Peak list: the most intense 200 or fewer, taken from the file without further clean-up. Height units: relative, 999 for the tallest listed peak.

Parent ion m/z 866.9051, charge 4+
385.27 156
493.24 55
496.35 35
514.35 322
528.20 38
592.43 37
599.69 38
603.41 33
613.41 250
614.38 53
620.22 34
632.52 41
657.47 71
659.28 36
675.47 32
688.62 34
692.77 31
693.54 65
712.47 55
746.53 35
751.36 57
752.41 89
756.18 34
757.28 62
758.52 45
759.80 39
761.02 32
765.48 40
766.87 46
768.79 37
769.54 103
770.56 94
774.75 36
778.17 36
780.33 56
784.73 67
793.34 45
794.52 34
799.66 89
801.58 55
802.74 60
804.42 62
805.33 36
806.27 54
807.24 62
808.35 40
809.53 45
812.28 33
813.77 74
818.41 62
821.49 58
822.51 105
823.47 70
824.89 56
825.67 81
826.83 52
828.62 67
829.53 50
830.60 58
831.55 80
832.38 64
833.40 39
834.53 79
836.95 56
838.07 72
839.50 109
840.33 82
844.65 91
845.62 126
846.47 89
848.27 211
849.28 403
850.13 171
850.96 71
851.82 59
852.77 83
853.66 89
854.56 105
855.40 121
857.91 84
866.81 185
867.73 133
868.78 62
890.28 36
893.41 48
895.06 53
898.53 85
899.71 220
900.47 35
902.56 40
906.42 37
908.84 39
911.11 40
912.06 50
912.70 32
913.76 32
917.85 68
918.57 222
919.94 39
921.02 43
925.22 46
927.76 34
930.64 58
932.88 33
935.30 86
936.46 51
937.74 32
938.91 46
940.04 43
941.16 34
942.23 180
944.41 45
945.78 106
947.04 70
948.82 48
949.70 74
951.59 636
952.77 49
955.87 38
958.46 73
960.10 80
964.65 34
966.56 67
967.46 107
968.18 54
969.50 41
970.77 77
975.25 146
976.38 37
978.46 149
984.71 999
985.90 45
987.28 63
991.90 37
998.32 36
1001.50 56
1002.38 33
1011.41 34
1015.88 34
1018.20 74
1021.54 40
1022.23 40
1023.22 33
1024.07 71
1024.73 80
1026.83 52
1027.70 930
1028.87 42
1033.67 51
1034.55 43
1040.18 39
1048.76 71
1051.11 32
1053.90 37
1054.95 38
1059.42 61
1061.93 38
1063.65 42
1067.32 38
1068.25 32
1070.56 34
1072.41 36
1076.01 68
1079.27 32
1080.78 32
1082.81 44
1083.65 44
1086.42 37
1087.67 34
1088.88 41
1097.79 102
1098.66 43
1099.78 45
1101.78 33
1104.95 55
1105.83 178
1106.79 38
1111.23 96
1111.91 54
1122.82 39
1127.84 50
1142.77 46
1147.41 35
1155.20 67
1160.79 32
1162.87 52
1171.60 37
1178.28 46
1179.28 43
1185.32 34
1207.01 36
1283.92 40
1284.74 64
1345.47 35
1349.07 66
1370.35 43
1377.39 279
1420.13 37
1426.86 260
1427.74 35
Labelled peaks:
385.27  y3
514.35  y4
613.41  y5
712.47  y6
769.54  y7
898.53  y8
1027.70  y9
853.66  b17²⁺
967.46  b19²⁺
899.71  b25³⁺
1377.39  b26²⁺
1426.86  b27²⁺
951.59  b27³⁺
984.71  b28³⁺
1097.79  b31³⁺
752.41  y7-NH3
844.65  b17-H2O²⁺
614.38  y5 isotope
1028.87  y9 isotope
Assignment: SRHDGGEFAAGLDAYTGEVIDM(+15.99)EEEGVVEPLR
Probability: 0.99
Close rivals: none close
Chemical formula: C147H226N40O55S; Calculated monoisotopic mass: 3463.5838 Da; Mass error: +2.2 ppm; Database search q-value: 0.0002; Protein match: Thermosome subunit 1 (cct1, O30561); Protein positions: 466-497; Order not fixed by the main ion series: S1-G17, E18-V19, I20-E23, P30-L31

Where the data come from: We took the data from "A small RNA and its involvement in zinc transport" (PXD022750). Organism: Haloferax volcanii. Experimental condition: strain: H66; genotype: wild type; material: cells; extract: cytosolic fraction; medium: Hv-Ca medium with uracil; time: exponential phase (OD650 0.6-0.74). Peptides were produced with trypsin as the protease. Acquisition details: instrument LTQ Orbitrap Velos, fragmentation CID. Expect fragment mass errors of up to 0.5 m/z.